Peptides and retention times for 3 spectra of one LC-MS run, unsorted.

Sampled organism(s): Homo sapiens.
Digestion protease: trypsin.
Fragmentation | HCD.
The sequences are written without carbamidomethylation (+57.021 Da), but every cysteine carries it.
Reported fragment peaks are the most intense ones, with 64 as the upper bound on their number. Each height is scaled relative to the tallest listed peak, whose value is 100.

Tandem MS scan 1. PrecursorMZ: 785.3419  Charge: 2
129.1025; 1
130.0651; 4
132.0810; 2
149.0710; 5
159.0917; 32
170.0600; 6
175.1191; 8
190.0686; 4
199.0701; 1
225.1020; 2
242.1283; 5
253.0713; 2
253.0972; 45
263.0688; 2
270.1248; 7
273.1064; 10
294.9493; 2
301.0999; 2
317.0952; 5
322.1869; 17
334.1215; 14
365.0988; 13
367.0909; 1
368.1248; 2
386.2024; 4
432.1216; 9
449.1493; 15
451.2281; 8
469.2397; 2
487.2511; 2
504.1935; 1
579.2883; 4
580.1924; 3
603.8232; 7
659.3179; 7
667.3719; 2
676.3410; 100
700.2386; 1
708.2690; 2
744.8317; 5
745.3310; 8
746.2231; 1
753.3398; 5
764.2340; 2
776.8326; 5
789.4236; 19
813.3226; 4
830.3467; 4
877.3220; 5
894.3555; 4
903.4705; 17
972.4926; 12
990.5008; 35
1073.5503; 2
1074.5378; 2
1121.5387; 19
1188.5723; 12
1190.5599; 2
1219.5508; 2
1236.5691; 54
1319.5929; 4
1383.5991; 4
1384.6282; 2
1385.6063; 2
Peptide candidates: {"WM(ox)DMSNLPQEFR": 0.99}
Assignments: imm W = 159.0917, y_1 = 175.1191, internal-M(ox)D = 263.0688, b_2-CH4SO = 270.1248, y_2 = 322.1869, b_2 = 334.1215, b_3 = 449.1493, y_3 = 451.2281, y_4 = 579.2883, b_4 = 580.1924, y_5-NH3 = 659.3179, y_5 = 676.3410, b_6-NH3 = 764.2340, precursor-NH3++ = 776.8326, y_6 = 789.4236, b_7-CH4SO = 830.3467, b_7-NH3 = 877.3220, b_7 = 894.3555, y_7 = 903.4705, y_8-H2O = 972.4926, y_8 = 990.5008, y_9 = 1121.5387, y_10-NH3 = 1219.5508, y_10 = 1236.5691, y_11 = 1383.5991
RT: 42.7 min

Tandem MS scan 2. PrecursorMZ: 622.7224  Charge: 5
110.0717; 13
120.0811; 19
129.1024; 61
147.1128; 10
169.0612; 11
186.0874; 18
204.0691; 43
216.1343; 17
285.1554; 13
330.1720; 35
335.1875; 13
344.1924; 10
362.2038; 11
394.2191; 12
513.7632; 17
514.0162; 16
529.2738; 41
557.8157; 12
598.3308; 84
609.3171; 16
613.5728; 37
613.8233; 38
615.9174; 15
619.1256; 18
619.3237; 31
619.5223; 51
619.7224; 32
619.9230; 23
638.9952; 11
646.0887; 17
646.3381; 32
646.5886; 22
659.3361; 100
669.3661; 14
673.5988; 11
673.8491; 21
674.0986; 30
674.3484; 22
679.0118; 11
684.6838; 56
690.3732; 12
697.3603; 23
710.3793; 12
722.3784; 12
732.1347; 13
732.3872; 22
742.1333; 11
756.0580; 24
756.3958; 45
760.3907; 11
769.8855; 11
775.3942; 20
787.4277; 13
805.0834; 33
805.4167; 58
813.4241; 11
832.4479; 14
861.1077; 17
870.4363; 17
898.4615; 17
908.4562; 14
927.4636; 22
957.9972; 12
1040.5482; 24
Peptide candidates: {"ANSKQPAFTIHVDEAEKEAQKKPAESQK": 0.99}
Assignments: imm H = 110.0717, imm F = 120.0811, y_1-H2O = 129.1024, y_1 = 147.1128, b_2-NH3 = 169.0612, b_2 = 186.0874, internal-SK = 216.1343, y_6++ = 330.1720, y_3-H2O = 344.1924, y_3 = 362.2038, y_7++ = 394.2191, b_5 = 529.2738, y_10++ = 557.8157, y_11-NH3++ = 613.8233, precursor-H2O^5 = 619.1256, precursor-NH3^5 = 619.3237, precursor-NH3^5 iso1 = 619.5223, precursor-NH3^5 iso2 = 619.7224, precursor-NH3^5 iso3 = 619.9230, y_17+++ = 638.9952, y_6 = 659.3361, a_7 = 669.3661, y_18+++ = 684.6838, b_7 = 697.3603, y_19+++ = 722.3784, y_20+++ = 756.0580, y_20+++ iso1 = 756.3958, b_14++ = 769.8855, y_7 = 787.4277, y_21+++ = 805.0834, y_21+++ iso1 = 805.4167, y_23+++ = 861.1077, y_16++ = 908.4562, b_9-H2O = 927.4636, y_17++ = 957.9972, b_10-H2O = 1040.5482
RT: 31.1 min

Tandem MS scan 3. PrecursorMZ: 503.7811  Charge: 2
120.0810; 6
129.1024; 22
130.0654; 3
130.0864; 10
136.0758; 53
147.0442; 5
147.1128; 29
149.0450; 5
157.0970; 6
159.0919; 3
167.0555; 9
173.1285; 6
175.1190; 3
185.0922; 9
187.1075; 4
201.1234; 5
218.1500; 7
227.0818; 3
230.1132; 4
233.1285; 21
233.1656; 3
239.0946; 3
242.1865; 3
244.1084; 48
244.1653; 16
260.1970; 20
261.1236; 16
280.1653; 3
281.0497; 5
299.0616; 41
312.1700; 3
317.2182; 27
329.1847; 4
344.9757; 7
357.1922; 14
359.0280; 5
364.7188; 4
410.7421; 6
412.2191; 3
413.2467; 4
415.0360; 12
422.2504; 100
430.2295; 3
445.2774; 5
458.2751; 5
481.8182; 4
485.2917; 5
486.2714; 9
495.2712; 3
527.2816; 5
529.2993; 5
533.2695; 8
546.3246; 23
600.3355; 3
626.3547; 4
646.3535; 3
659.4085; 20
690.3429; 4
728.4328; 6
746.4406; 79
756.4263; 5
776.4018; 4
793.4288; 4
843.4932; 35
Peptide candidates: {"YPSLTQVAK": 0.99}
Assignments: y_1-H2O = 129.1024, y_1-NH3 = 130.0864, imm Y = 136.0758, y_1 = 147.1128, internal-PS-CO = 157.0970, internal-PS = 185.0922, y_2-NH3 = 201.1234, y_2 = 218.1500, internal-TQ = 230.1132, a_2 = 233.1285, b_2 = 261.1236, y_3 = 317.2182, internal-TQV = 329.1847, y_7-H2O++ = 364.7188, y_8-H2O++ = 413.2467, y_8++ = 422.2504, internal-SLTQ = 430.2295, y_4 = 445.2774, precursor-NH3++ = 495.2712, internal-PSLTQ = 527.2816, y_5-NH3 = 529.2993, y_5 = 546.3246, internal-PSLTQV = 626.3547, y_6 = 659.4085, b_6 = 690.3429, y_7-H2O = 728.4328, y_7 = 746.4406, y_8 = 843.4932
RT: 34.2 min